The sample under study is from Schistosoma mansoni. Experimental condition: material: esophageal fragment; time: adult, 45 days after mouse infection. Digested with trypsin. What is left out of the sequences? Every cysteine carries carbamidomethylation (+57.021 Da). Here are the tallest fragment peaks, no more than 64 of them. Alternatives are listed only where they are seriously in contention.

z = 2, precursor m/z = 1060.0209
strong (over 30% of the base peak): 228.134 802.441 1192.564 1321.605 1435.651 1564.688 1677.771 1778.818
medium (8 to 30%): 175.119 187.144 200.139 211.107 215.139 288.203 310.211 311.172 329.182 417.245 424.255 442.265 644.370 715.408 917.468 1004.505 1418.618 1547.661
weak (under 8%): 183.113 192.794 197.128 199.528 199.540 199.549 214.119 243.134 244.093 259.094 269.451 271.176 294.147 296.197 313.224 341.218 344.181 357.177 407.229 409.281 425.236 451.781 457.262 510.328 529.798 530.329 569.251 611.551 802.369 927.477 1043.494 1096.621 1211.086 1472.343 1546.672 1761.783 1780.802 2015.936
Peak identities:
175.119  y1
187.144  internal IT-CO
197.128  internal IT-H2O
200.139  a2
211.107  b2-NH3
215.139  internal IT
228.134  b2
243.134  internal LE
244.093  internal EN
271.176  y2-NH3
288.203  y2
311.172  internal NIT-H2O
313.224  a3
329.182  internal NIT
341.218  b3
344.181  internal TLE
357.177  internal LEN
417.245  y3
424.255  b4-H2O
425.236  b4-NH3
442.265  b4
457.262  internal ITLE
530.329  y4
644.370  y5
715.408  y6
802.441  y7
917.468  y8
927.477  b8
1004.505  y9
1192.564  y11
1321.605  y12
1418.618  y13-NH3
1435.651  y13
1546.672  y14-H2O
1547.661  y14-NH3
1564.688  y14
1677.771  y15
1761.783  y16-NH3
1778.818  y16
Assignment: LNITLENEMGSDSANIELR
Confidence in the match: 99%
Calculated mass: 2118.0263 Da
Mass error: +0.4 ppm
Share of listed intensity explained: 89%
Observed mass: 2118.027 Da
Order not shown by the fragments: L1-N2, M9-G10